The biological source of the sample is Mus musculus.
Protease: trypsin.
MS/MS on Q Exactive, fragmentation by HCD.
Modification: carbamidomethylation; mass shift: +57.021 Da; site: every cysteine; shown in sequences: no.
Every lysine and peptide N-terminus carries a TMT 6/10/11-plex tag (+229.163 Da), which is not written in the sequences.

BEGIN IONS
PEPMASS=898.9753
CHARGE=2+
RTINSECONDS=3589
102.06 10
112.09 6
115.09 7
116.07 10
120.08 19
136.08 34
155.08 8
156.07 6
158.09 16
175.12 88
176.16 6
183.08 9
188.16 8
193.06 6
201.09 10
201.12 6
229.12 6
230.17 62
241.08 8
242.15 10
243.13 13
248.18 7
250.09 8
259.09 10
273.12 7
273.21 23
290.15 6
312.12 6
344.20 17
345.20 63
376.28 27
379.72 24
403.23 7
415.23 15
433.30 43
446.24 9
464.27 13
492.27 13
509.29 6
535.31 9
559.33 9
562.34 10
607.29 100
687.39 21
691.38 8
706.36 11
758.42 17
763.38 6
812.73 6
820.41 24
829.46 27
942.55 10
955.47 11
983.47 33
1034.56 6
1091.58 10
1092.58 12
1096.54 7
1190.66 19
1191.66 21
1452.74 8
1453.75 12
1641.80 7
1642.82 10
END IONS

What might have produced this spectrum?
1) DFN[Deamidated]VGGYIQAVLDR - 0.99

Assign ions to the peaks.
112.09 imm. R-NH3 | 120.08 imm. F | 136.08 imm. Y | 158.09 y1-NH3 | 175.12 y1 | 201.12 int. LD-CO | 229.12 int. LD | 230.17 cleaved tag | 242.15 int. IQ | 273.12 y2-NH3 | 290.15 y2 | 345.20 b1 | 403.23 y3 | 464.27 a2 | 492.27 b2 | 607.29 b3 | 706.36 b4 | 763.38 b5 | 820.41 b6 | 955.47 a7 | 983.47 b7 | 1034.56 y9 | 1091.58 y10 | 1092.58 y10 M+1 | 1096.54 b8 | 1190.66 y11 | 1191.66 y11 M+1 | 1452.74 y13 | 1453.75 y13 M+1

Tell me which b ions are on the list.
b1, b2, b3, b4, b5, b6, b7 and b8.

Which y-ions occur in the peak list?
y1, y2, y3, y9, y10, y11 and y13.